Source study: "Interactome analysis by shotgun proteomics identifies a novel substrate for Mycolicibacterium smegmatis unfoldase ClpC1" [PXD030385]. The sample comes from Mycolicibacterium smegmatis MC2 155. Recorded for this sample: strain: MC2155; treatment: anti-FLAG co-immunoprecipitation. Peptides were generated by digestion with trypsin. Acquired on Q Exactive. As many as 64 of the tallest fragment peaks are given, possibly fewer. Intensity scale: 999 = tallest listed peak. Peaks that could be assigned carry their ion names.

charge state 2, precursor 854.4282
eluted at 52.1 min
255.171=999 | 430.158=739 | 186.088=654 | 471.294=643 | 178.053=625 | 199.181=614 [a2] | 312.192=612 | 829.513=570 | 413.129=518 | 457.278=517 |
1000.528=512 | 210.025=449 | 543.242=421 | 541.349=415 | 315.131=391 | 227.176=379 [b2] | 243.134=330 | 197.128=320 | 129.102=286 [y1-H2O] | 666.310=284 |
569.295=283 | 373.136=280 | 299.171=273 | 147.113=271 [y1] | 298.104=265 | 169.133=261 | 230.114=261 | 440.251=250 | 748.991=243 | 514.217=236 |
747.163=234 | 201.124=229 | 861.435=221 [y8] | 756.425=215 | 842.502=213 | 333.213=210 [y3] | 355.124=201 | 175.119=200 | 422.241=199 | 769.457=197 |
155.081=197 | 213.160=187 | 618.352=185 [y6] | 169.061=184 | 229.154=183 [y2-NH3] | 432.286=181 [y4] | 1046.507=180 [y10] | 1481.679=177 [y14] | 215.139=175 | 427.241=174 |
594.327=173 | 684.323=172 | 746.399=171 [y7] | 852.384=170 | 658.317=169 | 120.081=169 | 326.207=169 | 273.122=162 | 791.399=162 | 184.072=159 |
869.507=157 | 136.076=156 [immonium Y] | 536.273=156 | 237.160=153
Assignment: IISGQYNADQGEVSVK - highly likely, 90%
PTMs: none
Intensity explained: 17%
Bond coverage: 8 of 15